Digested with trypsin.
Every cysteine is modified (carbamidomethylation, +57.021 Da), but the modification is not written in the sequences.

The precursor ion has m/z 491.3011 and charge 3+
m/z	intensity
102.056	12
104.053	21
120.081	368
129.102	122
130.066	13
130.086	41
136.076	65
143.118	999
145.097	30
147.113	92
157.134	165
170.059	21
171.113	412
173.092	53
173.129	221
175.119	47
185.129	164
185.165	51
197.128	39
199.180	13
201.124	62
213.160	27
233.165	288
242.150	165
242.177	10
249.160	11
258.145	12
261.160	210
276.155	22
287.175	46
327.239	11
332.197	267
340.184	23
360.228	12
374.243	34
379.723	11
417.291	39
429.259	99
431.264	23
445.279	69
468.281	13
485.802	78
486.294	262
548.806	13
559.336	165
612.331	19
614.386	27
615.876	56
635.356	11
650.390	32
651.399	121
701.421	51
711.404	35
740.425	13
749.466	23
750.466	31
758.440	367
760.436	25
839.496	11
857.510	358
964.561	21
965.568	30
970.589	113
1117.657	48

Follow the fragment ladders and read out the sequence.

Precursor at m/z 491.3011 and 3+, hence neutral mass 1470.881 Da.

y-ion ladder, read starting at the C-terminus, from H2O plus a proton (19.018):
y1 147.113: +128.095 = K
y2 276.155: +129.042 = E
y4 486.294: +210.139 = a gap, perhaps L/I + P
y5 614.386: +128.092 = K
y6 701.421: +87.035 = S
y7 758.440: +57.019 = G
y8 857.510: +99.070 = V
y9 970.589: +113.079 = L/I
y10 1117.657: +147.068 = F
Step from the last y ion to MH+: 354.23 = residues not identified by this step

For the b series, read from the N-terminus and start from a proton (1.007):
b2 171.113: +170.106 = a gap, perhaps A + V, or G + L/I
b3 242.150: +71.037 = A

Between the cleavages of b 242.150 and y 1117.657, by the precursor mass: 113.09 = L/I

Reading, N- to C-terminus: <gap 170.106>ALFLVGSK<gap 210.139>EK (unresolved stretches are given as masses). Mass does not tell L from I, so L stands for either.

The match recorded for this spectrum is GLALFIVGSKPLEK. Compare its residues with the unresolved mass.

Gap 170.106 -> GL (170.106)
Gap 210.139 -> PL (210.137)
Peptide mass: 1470.881 Da (calculated).

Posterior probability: 99%
Peak labels: [(147.113, "y1"), (276.155, "y2"), (486.294, "y4"), (614.386, "y5"), (701.421, "y6"), (758.440, "y7"), (379.723, "y7(2+)"), (857.510, "y8"), (429.259, "y8(2+)"), (970.589, "y9"), (485.802, "y9(2+)"), (1117.657, "y10"), (559.336, "y10(2+)"), (615.876, "y11(2+)"), (651.399, "y12(2+)"), (171.113, "b2"), (242.150, "b3"), (129.102, "y1-H2O"), (130.086, "y1-NH3"), (258.145, "y2-H2O"), (130.066, "y2-NH3(2+)"), (468.281, "y4-H2O"), (740.425, "y7-H2O"), (839.496, "y8-H2O"), (143.118, "a2"), (157.134, "int(LA-CO)"), (185.129, "int(LA)"), (185.165, "int(IV-CO)"), (213.160, "int(IV)"), (233.165, "int(LF-CO)"), (261.160, "int(LF)"), (332.197, "int(ALF)"), (340.184, "int(PLE)"), (360.228, "int(FIV)"), (374.243, "int(LFI)"), (445.279, "int(LALF)"), (102.056, "imm(E)"), (120.081, "imm(F)")]